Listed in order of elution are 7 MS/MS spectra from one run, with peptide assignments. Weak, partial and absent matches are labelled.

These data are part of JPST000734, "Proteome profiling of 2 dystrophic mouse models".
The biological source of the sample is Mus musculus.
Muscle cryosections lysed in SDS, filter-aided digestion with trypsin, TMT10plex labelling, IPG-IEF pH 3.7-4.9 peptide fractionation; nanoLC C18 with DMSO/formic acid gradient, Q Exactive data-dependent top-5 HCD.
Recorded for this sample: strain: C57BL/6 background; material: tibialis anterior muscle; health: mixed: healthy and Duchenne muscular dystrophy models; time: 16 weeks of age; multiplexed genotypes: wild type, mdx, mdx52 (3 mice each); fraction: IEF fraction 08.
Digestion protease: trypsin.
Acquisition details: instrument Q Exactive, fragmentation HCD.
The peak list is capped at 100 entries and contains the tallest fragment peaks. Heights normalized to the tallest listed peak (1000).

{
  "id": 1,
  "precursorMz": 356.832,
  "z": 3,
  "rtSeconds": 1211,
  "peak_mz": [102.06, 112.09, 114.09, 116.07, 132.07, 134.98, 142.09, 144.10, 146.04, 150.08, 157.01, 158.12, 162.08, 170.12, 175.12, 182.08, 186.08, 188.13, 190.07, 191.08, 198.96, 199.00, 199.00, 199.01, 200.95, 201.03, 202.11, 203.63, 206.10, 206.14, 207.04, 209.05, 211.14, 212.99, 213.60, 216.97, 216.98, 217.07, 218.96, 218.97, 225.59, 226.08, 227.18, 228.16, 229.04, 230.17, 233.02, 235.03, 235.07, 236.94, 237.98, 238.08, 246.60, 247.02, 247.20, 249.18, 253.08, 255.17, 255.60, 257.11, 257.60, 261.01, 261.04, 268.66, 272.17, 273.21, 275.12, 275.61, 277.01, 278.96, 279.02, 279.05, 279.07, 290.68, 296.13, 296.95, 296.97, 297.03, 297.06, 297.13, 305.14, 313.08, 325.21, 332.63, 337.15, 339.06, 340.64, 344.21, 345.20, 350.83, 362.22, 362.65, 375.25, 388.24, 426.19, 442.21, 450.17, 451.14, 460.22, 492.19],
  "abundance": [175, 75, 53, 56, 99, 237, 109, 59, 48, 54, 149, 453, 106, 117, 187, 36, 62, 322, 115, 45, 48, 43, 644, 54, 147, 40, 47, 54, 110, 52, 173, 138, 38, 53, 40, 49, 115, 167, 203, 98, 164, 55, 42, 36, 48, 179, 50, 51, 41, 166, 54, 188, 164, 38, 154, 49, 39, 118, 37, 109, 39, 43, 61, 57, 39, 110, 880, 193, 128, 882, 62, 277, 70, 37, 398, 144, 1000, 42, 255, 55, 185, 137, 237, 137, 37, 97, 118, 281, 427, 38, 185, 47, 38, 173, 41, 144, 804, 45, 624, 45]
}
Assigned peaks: y1 +R (175.12), y2 +P (272.17), y4++ +E[+37.9469]A (255.60), y5++ +V (305.14), y6++ +D (362.65), b1 +[+229.1629]-D (345.20), b2 +D (460.22), y4-H2O (492.19), y4-H2O++ (246.60), y5-H2O++ (296.13), b2-H2O (442.21), prec-H2O+++ (350.83), imm R-NH3 (112.09), intact tag (230.17)
Best match: [+229.1629]-DDVEAPR + a calcium ion in place of two protons (+37.947 Da) (site open), probability 0.90
Species: Mus musculus

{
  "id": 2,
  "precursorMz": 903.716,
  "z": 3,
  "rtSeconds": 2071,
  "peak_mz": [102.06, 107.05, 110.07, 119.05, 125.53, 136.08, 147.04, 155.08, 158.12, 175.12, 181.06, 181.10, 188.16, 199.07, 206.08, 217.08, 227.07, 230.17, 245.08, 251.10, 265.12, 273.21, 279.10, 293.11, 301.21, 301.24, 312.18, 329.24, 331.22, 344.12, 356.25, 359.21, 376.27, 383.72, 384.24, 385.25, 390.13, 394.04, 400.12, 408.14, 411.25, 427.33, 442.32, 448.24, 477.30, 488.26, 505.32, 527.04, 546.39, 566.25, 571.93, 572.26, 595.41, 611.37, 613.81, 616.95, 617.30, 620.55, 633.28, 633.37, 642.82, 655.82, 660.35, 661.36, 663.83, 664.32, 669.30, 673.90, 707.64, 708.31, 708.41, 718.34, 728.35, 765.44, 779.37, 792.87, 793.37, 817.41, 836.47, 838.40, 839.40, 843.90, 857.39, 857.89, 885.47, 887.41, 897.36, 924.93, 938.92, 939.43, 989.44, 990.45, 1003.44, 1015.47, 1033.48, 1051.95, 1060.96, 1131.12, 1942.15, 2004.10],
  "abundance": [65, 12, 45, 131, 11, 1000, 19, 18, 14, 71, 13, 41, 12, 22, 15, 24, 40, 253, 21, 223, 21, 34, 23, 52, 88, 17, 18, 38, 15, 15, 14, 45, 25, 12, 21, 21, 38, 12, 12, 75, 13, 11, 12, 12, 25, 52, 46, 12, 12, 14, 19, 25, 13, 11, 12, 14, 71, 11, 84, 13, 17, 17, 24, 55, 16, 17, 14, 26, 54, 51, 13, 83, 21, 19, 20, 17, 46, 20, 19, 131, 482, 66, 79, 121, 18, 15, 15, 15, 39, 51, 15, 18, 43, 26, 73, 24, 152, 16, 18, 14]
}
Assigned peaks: b1 +[+229.1629]-E (359.21), b2 +E (488.26), b3 +E (617.30), b4 +T (718.34), b5 +V (817.41), b7 +SE (1033.48), b9++ +HR (663.83), b10++ +E (728.35), b11++ +E (792.87), b12++ +E (857.39), b13++ +Y (938.92), b14++ +E (1003.44), b15++ +D (1060.96), y2-H2O (279.10), y3-H2O (408.14), b7-H2O (1015.47), b15-H2O++ (1051.95), a1 (331.22), imm E (102.06), imm H (110.07), imm Y (136.08), intact tag (230.17), b9++ isotope (664.32), b12++ isotope (857.89), b13++ isotope (939.43)
Best match: [+229.1629]-EEETVSEHREEEYEDYEDY, probability 0.90
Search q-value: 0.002 | Species: Mus musculus | Peptide ends: one end was not made by the enzyme | Order taken from the database: S6-E7, H8-R9, Y16-Y19

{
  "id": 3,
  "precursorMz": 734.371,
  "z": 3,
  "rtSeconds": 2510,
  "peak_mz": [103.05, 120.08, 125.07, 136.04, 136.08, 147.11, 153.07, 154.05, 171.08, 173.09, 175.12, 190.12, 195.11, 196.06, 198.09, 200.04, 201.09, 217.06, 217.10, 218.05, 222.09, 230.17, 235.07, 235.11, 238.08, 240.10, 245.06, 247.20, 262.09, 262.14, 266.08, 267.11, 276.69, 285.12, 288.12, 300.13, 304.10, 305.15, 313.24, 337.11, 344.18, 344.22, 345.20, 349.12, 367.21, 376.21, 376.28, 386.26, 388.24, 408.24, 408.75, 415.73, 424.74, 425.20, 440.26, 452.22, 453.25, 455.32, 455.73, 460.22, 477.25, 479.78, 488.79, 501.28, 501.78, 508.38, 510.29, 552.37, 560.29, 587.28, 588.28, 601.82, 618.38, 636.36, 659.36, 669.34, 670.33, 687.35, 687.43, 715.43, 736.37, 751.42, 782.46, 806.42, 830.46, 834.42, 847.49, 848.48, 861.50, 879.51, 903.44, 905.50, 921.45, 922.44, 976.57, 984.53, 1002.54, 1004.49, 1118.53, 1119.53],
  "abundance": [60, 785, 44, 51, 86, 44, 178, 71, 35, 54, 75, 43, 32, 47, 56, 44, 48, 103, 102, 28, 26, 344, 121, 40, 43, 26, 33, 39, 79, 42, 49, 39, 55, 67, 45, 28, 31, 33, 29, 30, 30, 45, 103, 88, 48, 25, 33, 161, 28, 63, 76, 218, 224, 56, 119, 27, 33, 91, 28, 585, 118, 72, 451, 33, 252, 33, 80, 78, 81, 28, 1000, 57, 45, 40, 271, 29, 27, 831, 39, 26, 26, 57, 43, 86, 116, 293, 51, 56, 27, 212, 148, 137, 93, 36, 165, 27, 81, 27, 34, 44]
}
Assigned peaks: no ion series assigned
Best match: no peptide assigned

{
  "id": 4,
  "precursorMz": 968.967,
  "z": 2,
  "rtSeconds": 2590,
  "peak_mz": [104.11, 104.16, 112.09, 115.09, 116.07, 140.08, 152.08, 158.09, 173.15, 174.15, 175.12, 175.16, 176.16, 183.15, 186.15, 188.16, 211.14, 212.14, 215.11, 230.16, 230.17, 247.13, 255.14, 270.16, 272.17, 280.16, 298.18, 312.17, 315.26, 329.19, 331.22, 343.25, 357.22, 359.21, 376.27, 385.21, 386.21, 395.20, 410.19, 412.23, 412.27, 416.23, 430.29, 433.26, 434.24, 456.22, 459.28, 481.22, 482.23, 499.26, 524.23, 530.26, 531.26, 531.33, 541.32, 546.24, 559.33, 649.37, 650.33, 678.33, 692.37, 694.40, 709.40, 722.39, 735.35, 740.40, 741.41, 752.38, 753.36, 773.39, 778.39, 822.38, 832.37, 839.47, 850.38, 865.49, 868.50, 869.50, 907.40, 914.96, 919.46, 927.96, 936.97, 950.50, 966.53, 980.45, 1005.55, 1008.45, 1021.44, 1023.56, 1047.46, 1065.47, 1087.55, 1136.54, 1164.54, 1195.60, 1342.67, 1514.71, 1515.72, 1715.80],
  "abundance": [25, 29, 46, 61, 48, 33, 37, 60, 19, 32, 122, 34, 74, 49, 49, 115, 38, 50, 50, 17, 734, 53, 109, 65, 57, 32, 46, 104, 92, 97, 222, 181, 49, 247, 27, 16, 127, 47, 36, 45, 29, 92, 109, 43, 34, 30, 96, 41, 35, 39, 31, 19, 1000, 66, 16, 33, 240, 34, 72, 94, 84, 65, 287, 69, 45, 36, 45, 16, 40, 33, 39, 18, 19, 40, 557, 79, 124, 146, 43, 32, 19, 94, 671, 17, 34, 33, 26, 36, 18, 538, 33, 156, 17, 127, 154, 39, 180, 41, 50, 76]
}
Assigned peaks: y1 +R (175.12), y2 +P (272.17), y3 +G (329.19), y7 (773.39), y11 (1087.55), b1 +[+229.1629]-E (359.21), b2 +G (416.23), b3 +D (531.26), b4 +F (678.33), b5 +G (735.35), b6 +N[+0.9840] (850.38), b7 +G (907.40), b8 +T (1008.45), b9 +G (1065.47), b10 +V (1164.54), y1-NH3 (158.09), y2-NH3 (255.14), y3-NH3 (312.17), y4-CH4SO (412.23), y5-CH4SO (499.26), y7-CH4SO (709.40), y9-CH4SO (865.49), y10-CH4SO (966.53), y11-CH4SO (1023.56), y13-CH4SO (1195.60), y14-CH4SO (1342.67), y16-CH4SO (1514.71), b6-H2O (832.37), b9-H2O (1047.46), a1 (331.22), a4 (650.33), a6 (822.38), a8 (980.45), a10 (1136.54), prec-CH4SO++ (936.97), int. PLS-H2O (280.16), int. PLS (298.18), imm R-NH3 (112.09), intact tag (230.17), y16-CH4SO isotope (1515.72)
Best match: [+229.1629]-EGDFGN[+0.9840]GTGVPLSM[+15.9949]GPR, probability 0.90 / [+229.1629]-EGDFGN[+0.9840]GTGVP[+15.9949]LSMGPR, probability 0.10
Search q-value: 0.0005 | Species: Mus musculus | Order taken from the database: P11-M14

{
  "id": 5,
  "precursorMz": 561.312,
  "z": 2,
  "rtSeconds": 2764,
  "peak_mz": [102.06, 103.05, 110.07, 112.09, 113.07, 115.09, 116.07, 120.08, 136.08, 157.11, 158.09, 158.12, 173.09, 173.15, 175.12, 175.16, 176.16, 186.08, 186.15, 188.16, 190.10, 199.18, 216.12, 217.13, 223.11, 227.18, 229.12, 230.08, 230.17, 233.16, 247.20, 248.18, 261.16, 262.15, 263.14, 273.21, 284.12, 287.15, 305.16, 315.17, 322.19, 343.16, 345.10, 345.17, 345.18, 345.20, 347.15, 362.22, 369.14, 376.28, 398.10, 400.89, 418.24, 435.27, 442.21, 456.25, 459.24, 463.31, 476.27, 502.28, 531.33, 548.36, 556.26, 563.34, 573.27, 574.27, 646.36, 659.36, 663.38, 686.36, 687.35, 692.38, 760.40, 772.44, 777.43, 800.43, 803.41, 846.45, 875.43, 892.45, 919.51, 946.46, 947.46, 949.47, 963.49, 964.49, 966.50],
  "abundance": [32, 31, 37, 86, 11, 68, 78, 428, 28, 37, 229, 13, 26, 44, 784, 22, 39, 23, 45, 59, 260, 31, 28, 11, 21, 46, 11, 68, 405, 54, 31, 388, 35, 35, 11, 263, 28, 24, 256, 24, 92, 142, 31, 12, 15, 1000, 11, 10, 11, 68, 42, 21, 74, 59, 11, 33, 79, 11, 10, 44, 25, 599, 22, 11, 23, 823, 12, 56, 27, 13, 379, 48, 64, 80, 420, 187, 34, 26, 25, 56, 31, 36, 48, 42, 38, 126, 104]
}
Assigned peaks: y1 +R (175.12), y2 +F (322.19), y3 +L (435.27), y4 +L (548.36), y5 +D (663.38), y6 +N (777.43), b1 +[+229.1629]-N[+0.9840] (345.20), b2 +N (459.24), b3 +D (574.27), b4 +L (687.35), b5 +L (800.43), y1-H2O (157.11), y1-NH3 (158.09), y2-NH3 (305.16), y3-NH3 (418.24), y4-NH3 (531.33), y5-NH3 (646.36), y6-NH3 (760.40), b2-NH3 (442.21), b3-H2O (556.26), a4 (659.36), a5 (772.44), int. LL-CO (199.18), int. LL (227.18), int. DL (229.12), int. ND (230.08), int. LF-CO (233.16), int. LF (261.16), int. NDL (343.16), int. NDLL (456.25), imm R-NH3 (112.09), imm F (120.08), intact tag (230.17)
Best match: [+229.1629]-N[+0.9840]NDLLFR, probability 0.99
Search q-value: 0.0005 | Order taken from the database: none

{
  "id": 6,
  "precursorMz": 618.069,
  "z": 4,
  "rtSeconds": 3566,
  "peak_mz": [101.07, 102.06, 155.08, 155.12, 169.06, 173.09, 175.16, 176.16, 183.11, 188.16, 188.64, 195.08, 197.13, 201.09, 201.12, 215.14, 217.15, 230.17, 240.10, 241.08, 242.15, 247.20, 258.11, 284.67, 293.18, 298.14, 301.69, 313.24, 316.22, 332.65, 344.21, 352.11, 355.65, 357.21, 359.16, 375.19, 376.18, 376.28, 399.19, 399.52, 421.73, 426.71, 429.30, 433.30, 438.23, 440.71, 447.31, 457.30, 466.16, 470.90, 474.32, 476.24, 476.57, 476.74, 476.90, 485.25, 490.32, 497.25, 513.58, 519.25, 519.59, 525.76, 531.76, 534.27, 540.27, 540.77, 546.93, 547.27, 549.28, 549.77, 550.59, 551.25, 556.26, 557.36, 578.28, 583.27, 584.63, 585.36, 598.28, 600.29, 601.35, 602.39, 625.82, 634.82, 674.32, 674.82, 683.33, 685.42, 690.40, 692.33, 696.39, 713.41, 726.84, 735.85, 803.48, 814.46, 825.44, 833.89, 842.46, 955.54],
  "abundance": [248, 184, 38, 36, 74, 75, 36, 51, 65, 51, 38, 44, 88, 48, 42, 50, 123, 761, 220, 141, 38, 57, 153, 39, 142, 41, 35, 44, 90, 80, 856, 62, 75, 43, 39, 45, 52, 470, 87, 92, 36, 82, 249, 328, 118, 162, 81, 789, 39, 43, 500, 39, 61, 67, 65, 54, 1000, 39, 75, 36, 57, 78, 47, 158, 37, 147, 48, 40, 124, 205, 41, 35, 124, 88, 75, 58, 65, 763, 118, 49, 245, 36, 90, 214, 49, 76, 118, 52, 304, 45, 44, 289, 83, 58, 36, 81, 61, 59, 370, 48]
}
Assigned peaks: y1 +K[+229.1629] (376.28), y1++ (188.64), y2 +G (433.30), y2++ (217.15), y3 +G (490.32), y5 +AE (690.40), y6 +I (803.48), y8++ +E[+37.9469]Q (549.77), y9++ +T (600.29), b1 +[+229.1629]-N (344.21), b2 +L (457.30), b3 +Q (585.36), b4 +Q (713.41), b5 +E (842.46), b6 +I (955.54), y4-H2O (601.35), y8-H2O++ (540.77), b4-NH3 (696.39), a1 (316.22), a2 (429.30), a3 (557.36), a4 (685.42), a5 (814.46), int. AE-CO (173.09), int. IS-H2O (183.11), int. LT-H2O (197.13), int. AE (201.09), int. IS (201.12), int. LT (215.14), int. QE-H2O (240.10), int. LQ (242.15), int. QE (258.11), imm Q (101.07), imm E (102.06), intact tag (230.17)
Best match: [+229.1629]-NLQQEISDLTEQIAEGGK[+229.1629] plus a calcium ion in place of two protons (+37.947 Da), site not determined, probability 0.90

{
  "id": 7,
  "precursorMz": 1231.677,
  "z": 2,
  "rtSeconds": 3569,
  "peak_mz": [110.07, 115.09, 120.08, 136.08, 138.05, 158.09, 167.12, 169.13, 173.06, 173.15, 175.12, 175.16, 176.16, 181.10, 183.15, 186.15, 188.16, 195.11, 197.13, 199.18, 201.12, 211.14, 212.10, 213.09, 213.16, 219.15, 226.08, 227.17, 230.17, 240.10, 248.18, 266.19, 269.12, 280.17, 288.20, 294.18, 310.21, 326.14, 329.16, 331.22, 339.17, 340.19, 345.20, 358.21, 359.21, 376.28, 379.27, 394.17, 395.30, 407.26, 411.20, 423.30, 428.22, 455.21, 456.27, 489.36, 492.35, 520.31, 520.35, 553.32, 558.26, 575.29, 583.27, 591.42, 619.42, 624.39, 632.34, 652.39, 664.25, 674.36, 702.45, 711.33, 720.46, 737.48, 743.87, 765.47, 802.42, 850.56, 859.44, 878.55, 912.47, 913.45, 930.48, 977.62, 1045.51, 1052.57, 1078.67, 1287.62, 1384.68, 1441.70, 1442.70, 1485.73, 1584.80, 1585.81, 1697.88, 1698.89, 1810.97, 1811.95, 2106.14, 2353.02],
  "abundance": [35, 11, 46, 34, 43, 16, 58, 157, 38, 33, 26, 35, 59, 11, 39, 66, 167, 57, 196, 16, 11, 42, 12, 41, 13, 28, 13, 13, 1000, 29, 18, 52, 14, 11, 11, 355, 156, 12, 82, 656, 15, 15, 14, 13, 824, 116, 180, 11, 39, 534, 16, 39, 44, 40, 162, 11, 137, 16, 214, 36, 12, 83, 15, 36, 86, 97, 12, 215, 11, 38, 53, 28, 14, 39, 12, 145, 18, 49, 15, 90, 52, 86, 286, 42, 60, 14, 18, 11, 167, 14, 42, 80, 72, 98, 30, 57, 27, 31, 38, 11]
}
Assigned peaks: y1 +R (175.12), y3 +GD[-18.0106] (329.16), y4 +V (428.22), y5 +F (575.29), y6 +V (674.36), y7 +Q (802.42), y8 +Q (930.48), y9 +D (1045.51), y11 +LE (1287.62), y12 +P (1384.68), y13 +T (1485.73), y14 +V (1584.80), y15 +I (1697.88), y16 +L (1810.97), y19++ +PPV (1052.57), b1 +[+229.1629]-E (359.21), b2 +P (456.27), b3 +P (553.32), b4 +V (652.39), b5 +L (765.47), b6 +I (878.55), b7 +V (977.62), b8 +T (1078.67), y1-NH3 (158.09), y4-NH3 (411.20), y5-NH3 (558.26), y8-H2O (912.47), y8-NH3 (913.45), a1 (331.22), a4 (624.39), a5 (737.48), a6 (850.56), int. PP-CO (167.12), int. PV-CO (169.13), int. PL-CO (183.15), int. PP (195.11), int. PV (197.13), int. LI-CO (199.18), int. VT (201.12), int. PL (211.14), int. VL (213.16), int. LI (227.17), int. PPV (294.18), int. PVL (310.21), int. PLE (340.19), int. PPVL (407.26), int. PVLI (423.30), int. PLED (455.21), int. PPVLI (520.35), int. PLEDQ (583.27), int. PPVLIV (619.42), int. PLEDQQ (711.33), imm F (120.08), intact tag (230.17), y14 isotope (1585.81), y15 isotope (1698.89)
Best match: [+229.1629]-EPPVLIVTPLEDQQVFVGD[-18.0106]R, probability 0.90
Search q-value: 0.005 | Species: Mus musculus | Order taken from the database: L10-E11, G18-D19